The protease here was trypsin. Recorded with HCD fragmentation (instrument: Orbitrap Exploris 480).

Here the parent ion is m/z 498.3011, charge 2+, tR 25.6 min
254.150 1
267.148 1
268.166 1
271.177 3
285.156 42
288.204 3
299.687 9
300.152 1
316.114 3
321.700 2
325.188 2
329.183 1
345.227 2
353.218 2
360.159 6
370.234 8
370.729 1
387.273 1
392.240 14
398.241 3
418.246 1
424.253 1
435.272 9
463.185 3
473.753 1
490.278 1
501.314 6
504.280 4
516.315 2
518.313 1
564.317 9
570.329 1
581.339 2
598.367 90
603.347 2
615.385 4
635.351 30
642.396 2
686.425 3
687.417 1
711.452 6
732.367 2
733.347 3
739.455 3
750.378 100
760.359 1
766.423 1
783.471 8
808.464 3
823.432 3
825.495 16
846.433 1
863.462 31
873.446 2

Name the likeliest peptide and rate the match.
GINLPGVAVR
Probability correct: 99%

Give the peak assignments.
254.150 PGV internal, 267.148 b3-18, 268.166 LPG internal, 285.156 b3, 299.687 y6^2, 325.188 NLP internal, 345.227 y3, 398.241 b4, 424.253 PGVAV internal, 501.314 y5, 581.339 y6-17, 598.367 y6, 711.452 y7, 808.464 y8-17, 825.495 y8
Probable co-eluting peptide: MLDAEFIR, charge 2, m/z 497.76; its peaks: 288.204 y2, 360.159 b3, 435.272 y3, 564.317 y4, 635.351 y5, 750.378 y6, 863.462 y7